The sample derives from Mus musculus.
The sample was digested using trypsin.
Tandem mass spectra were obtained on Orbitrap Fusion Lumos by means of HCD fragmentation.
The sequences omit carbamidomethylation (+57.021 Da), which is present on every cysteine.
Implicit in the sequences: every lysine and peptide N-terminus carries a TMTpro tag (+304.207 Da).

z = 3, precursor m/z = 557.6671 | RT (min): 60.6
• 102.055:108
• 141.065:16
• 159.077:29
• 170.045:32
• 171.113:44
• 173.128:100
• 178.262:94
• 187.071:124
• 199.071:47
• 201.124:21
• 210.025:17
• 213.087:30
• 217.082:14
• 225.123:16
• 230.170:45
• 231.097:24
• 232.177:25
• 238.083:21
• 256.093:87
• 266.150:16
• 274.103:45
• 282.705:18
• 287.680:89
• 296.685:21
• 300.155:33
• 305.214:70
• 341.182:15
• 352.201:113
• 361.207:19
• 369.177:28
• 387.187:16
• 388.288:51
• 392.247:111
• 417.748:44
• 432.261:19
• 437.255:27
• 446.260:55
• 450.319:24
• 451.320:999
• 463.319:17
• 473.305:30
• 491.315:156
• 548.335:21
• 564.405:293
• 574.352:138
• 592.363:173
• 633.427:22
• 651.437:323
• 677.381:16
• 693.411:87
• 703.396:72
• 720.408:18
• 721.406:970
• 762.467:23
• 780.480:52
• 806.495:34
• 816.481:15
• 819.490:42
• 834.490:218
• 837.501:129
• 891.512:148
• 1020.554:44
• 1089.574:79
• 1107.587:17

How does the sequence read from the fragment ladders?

Neutral mass 1669.979 Da (precursor m/z 557.6671, 3+).

y ladder as read from the C-terminus, with water plus a proton (19.018) as the base:
y1 451.320: +432.302 = K(+304.21)
y2 564.405: +113.085 = L/I
y3 651.437: +87.032 = S
y4 780.480: +129.043 = E
y5 837.501: +57.021 = G
The whole peptide (MH+) lies 833.49 above the last y ion, matching a stretch of undetermined residues

The b-ion series, read from the N-terminus, with a start of 1.007 (one proton):
b1 392.247: +391.240 = S with the terminal +304.21
b2 491.315: +99.068 = V
b3 592.363: +101.048 = T
b4 721.406: +129.043 = E
b5 834.490: +113.084 = L/I
b6 891.512: +57.022 = G
b7 1020.554: +129.042 = E
b8 1107.587: +87.033 = S
From: last b ion; to: whole peptide (MH+ - H2O); difference: 545.39 = possibly K(+304.21) + L/I (order not shown)

The sequence assigned to this spectrum is SVTELGESLK, and its computed mass is 1669.975 Da. Telling L from I takes more than these masses.

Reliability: confident, 99%
Annotated peaks: 451.320 (y1 +K); 564.405 (y2 +L); 282.705 (y2^2+); 651.437 (y3 +S); 780.480 (y4 +E); 837.501 (y5 +G); 392.247 (b1 +S); 491.315 (b2 +V); 592.363 (b3 +T); 721.406 (b4 +E); 834.490 (b5 +L); 891.512 (b6 +G); 1020.554 (b7 +E); 1107.587 (b8 +S); 633.427 (y3-H2O); 762.467 (y4-H2O); 819.490 (y5-H2O); 473.305 (b2-H2O); 574.352 (b3-H2O); 703.396 (b4-H2O); 816.481 (b5-H2O); 1089.574 (b8-H2O); 463.319 (a2); 693.411 (a4); 806.495 (a5); 159.077 (int. GE-CO); 171.113 (int. LG); 173.128 (int. VT-CO); 187.071 (int. GE); 199.071 (int. ES-H2O); 201.124 (int. VT); 213.087 (int. TE-H2O); 217.082 (int. ES); 231.097 (int. TE); 256.093 (int. GES-H2O); 274.103 (int. GES); 300.155 (int. ELG); 387.187 (int. LGES); 102.055 (Imm-E); 305.214 (intact tag)